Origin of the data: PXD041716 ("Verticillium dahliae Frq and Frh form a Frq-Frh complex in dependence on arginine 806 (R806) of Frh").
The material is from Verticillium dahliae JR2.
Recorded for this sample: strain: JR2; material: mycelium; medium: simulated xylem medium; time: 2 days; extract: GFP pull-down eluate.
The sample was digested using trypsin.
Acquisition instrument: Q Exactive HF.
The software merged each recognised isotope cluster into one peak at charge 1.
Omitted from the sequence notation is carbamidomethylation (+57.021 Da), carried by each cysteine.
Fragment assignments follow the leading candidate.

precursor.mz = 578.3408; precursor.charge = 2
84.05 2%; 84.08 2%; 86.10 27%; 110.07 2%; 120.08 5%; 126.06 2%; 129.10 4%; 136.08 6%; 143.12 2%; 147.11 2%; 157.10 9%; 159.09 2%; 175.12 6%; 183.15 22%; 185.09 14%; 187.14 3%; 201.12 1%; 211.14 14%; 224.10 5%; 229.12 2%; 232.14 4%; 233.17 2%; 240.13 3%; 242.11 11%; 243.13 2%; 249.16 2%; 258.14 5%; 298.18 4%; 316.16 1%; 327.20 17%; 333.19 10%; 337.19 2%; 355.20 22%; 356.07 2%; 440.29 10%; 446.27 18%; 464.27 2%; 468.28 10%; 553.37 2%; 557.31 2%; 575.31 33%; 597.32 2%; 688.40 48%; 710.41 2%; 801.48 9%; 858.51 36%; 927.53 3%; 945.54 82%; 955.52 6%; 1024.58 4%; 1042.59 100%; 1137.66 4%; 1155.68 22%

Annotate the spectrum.
1042.59: y(10)+, 945.54: y(9)+, 688.40: y(6)+, 858.51: y(8)+, 575.31: y(5)+, 86.10: L/I immonium, 183.15: a(2)+, 1155.68: p+, 355.20: b(4)+, 446.27: y(4)+, 327.20: a(4)+, 185.09: internal-PS, 211.14: b(2)+, 242.11: internal-PSG, 440.29: a(5)+, 468.28: b(5)+, 333.19: y(3)+, 157.10: internal-PS-CO, 801.48: y(7)+, 175.12: y(1)+, 224.10: internal-PSG-H2O, 258.14: internal-SGL, 1024.58: y(10)-H2O+, 232.14: y(2)+, 298.18: b(3)+, 240.13: internal-SGL-H2O, 927.53: y(9)-H2O+, 597.32: internal-PSGLLE, 84.05: E-H2O immonium, 557.31: y(5)-H2O+, 464.27: y(9)-H2O++, 337.19: b(4)-H2O+, 710.41: b(7)+, 243.13: internal-LE, 316.16: y(3)-NH3+

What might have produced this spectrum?
1. LPSGLLEITGR [0.99]

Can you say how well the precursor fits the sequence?
Referenced to the computed m/z of 578.3402, the error is +1.0 ppm.